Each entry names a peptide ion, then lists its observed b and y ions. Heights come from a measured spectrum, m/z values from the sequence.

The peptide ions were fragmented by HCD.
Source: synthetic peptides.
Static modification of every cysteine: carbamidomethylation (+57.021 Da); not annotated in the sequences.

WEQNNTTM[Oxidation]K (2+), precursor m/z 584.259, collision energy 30
(147.113) 34 y1+
(294.148) 34 y2+
(316.129) 74 b2+
(395.196) 27 y3+
(444.188) 7 b3+
(496.244) 13 y4+
(558.231) 10 b4+
(610.286) 21 y5+
(724.329) 47 y6+
(852.388) 100 y7+
(981.431) 77 y8+

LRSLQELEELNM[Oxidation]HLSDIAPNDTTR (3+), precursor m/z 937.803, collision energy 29
(175.119) 10 y1+
(377.214) 16 y3+
(670.334) 15 y12++
(703.337) 49 y6+
(727.410) 8 b6+
(736.874) 12 b12++
(743.851) 8 y13++
(774.374) 56 y7+
(800.873) 5 y14++
(805.404) 32 b13++
(840.494) 12 b7+
(857.415) 10 y15++
(861.946) 25 b14++
(887.458) 39 y8+
(905.462) 12 b15++
(962.975) 27 b16++
(969.536) 15 b8+
(1002.485) 25 y9+
(1019.517) 7 b17++
(1055.036) 14 b18++
(1089.517) 100 y10+
(1098.579) 26 b9+
(1202.601) 41 y11+
(1211.663) 16 b10+
(1218.097) 6 b21++
(1325.706) 15 b11+
(1339.660) 16 y12+
(1472.741) 15 b12+

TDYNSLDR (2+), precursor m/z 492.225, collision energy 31
(175.119) 27 y1+
(217.082) 49 b2+
(290.146) 9 y2+
(380.145) 3 b3+
(384.188) 2 y6++
(403.230) 11 y3+
(490.262) 46 y4+
(604.305) 69 y5+
(767.368) 100 y6+
(882.395) 25 y7+

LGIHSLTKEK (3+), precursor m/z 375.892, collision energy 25
(147.113) 5 y1+
(171.113) 4 b2+
(276.155) 3 y2+
(353.211) 2 y6++
(404.250) 2 y3+
(421.740) 35 y7++
(478.282) 8 y8++
(490.282) 3 b9++
(505.298) 8 y4+
(506.793) 100 y9++
(508.288) 2 b5+
(618.382) 4 y5+
(705.414) 17 y6+
(842.473) 4 y7+

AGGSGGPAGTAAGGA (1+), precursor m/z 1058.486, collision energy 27
(275.135) 3 y4+
(330.141) 2 b5+
(346.172) 2 y5+
(387.162) 7 b6+
(447.220) 7 y6+
(484.215) 16 b7+
(504.241) 21 y7+
(555.252) 55 b8+
(575.278) 2 y8+
(612.274) 30 b9+
(672.331) 100 y9+
(713.321) 47 b10+
(729.353) 43 y10+
(784.358) 59 b11+
(786.374) 30 y11+
(855.396) 84 b12+
(873.406) 10 y12+
(912.417) 35 b13+
(930.428) 22 y13+
(969.438) 24 b14+
(987.449) 7 y14+

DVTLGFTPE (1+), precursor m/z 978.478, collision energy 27
(148.060) 1 y1+
(215.103) 6 b2+
(245.113) 100 y2+
(316.150) 36 b3+
(346.161) 58 y3+
(429.234) 12 b4+
(486.256) 44 b5+
(493.229) 2 y4+
(550.251) 2 y5+
(633.324) 39 b6+
(663.335) 8 y6+
(734.372) 64 b7+
(764.383) 3 y7+
(831.425) 1 b8+

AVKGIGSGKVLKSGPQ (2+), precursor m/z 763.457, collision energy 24
(147.076) 3 y1+
(171.113) 3 b2+
(244.129) 44 y2+
(299.208) 10 b3+
(301.151) 18 y3+
(356.229) 20 b4+
(388.183) 23 y4+
(469.313) 34 b5+
(516.278) 20 y5+
(526.335) 6 b6+
(613.367) 10 b7+
(614.356) 41 y13++
(629.362) 15 y6+
(670.388) 5 b8+
(678.404) 100 y14++
(690.422) 15 b15++
(727.938) 6 y15++
(728.430) 16 y7+
(798.483) 13 b9+
(856.525) 4 y8+
(897.552) 18 b10+
(913.547) 15 y9+
(1000.579) 13 y10+
(1010.636) 21 b11+
(1057.600) 59 y11+
(1138.731) 26 b12+
(1170.684) 9 y12+
(1225.763) 8 b13+
(1227.706) 31 y13+
(1282.784) 21 b14+

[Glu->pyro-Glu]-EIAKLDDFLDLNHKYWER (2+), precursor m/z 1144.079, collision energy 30
(175.119) 39 y1+
(304.162) 17 y2+
(424.255) 12 b4+
(490.241) 40 y3+
(537.340) 55 b5+
(652.366) 70 b6+
(653.304) 61 y4+
(760.886) 5 y11++
(767.393) 65 b7+
(781.399) 41 y5+
(818.399) 9 y12++
(875.913) 7 y13++
(914.462) 9 b8+
(918.458) 44 y6+
(932.455) 30 y14++
(992.502) 2 b16++
(996.502) 27 y15++
(1027.546) 13 b9+
(1032.021) 23 y16++
(1032.501) 59 y7+
(1142.573) 52 b10+
(1145.585) 100 y8+
(1255.657) 6 b11+
(1260.612) 57 y9+
(1369.700) 11 b12+
(1373.696) 33 y10+
(1506.759) 11 b13+
(1520.765) 52 y11+
(1634.854) 15 b14+
(1635.791) 47 y12+
(1750.818) 34 y13+
(1797.917) 4 b15+
(1863.902) 17 y14+

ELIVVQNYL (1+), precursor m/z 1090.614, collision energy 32
(243.134) 55 b2+
(295.165) 10 y2+
(356.218) 100 b3+
(409.208) 6 y3+
(455.286) 70 b4+
(537.267) 7 y4+
(554.355) 21 b5+
(796.456) 8 b7+
(959.520) 9 b8+

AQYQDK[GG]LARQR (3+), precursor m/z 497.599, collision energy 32
(175.119) 2 y1+
(200.103) 12 b2+
(303.178) 1 y2+
(443.272) 13 y6++
(500.786) 10 y7++
(564.815) 19 y8++
(646.347) 100 y9++
(710.376) 3 y10++